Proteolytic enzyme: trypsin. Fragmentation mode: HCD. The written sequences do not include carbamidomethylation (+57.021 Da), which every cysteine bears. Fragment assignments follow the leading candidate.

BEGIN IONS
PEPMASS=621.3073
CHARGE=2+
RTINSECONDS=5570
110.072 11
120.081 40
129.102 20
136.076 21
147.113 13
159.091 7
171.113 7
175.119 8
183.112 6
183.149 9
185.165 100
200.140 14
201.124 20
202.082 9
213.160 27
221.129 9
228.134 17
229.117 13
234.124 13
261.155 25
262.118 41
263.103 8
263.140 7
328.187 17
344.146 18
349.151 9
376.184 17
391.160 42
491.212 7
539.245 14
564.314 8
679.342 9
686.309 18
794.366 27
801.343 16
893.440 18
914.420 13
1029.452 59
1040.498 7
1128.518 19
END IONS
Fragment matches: 147.113 -> y1 +K; 261.155 -> y2 +N; 376.184 -> y3 +D; 539.245 -> y4 +Y; 686.309 -> y5 +F; 801.343 -> y6 +D; 914.420 -> y7 +L; 1029.452 -> y8 +D; 1128.518 -> y9 +V; 213.160 -> b2 +IV; 328.187 -> b3 +D; 129.102 -> y1-H2O; 185.165 -> a2; 201.124 -> internal DL-CO; 229.117 -> internal DL; 263.103 -> internal DF; 344.146 -> internal DLD; 491.212 -> internal DLDF; 120.081 -> Imm-F; 136.076 -> Imm-Y
Possible identities:
* IVDLDFYDNK | almost certain, 99%
Modifications: none | Molecular formula: C57H84N12O19 | Intensity explained: 64% | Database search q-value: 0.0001